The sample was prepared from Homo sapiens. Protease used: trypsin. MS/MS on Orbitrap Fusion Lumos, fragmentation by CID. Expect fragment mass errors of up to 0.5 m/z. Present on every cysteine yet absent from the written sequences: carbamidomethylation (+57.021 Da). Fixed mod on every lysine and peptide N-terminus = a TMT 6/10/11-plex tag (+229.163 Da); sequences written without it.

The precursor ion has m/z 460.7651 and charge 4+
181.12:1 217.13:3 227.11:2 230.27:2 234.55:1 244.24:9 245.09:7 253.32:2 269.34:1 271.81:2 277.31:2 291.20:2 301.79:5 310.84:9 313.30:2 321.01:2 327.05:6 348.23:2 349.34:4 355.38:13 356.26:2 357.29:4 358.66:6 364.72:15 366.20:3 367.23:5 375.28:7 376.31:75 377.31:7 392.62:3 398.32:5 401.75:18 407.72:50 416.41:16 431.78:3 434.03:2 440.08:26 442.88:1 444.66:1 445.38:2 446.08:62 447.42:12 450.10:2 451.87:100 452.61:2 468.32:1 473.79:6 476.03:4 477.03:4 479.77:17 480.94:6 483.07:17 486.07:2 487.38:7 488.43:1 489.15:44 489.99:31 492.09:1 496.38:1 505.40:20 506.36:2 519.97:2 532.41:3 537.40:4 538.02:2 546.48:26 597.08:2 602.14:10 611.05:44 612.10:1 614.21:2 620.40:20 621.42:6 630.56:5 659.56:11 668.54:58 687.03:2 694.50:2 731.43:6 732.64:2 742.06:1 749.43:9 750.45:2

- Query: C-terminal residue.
  K, lysine.

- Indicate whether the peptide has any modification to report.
  Negative.

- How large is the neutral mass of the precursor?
  1839.031 Da; that is (m/z − 1.00728) times 4.

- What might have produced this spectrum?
  1. HTLLHFLEDEK - 99%

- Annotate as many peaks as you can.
  m/z 376.31: y1+
m/z 505.40: y2+
m/z 620.40: y3+
m/z 310.84: y3++
m/z 749.43: y4+
m/z 431.78: y5++
m/z 630.56: y8++
m/z 367.23: b1+
m/z 416.41: b5++
m/z 546.48: b7++
m/z 364.72: b7+++
m/z 611.05: b8++
m/z 668.54: b9++
m/z 446.08: b9+++
m/z 489.15: b10+++
m/z 487.38: y2-H2O+
m/z 731.43: y4-H2O+
m/z 659.56: b9-H2O++
m/z 377.31: y1+ M+1
m/z 488.43: y2-H2O+ M+1
m/z 506.36: y2+ M+1
m/z 621.42: y3+ M+1
m/z 750.45: y4+ M+1

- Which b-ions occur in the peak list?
  b1, b5, b7, b8, b9 and b10.

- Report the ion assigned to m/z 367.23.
  m/z 367.23 represents b1+, namely the first residue (H), charge 1+.

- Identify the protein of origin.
  Translocation protein SEC63 homolog (SEC63, Q9UGP8), residues 421 to 431.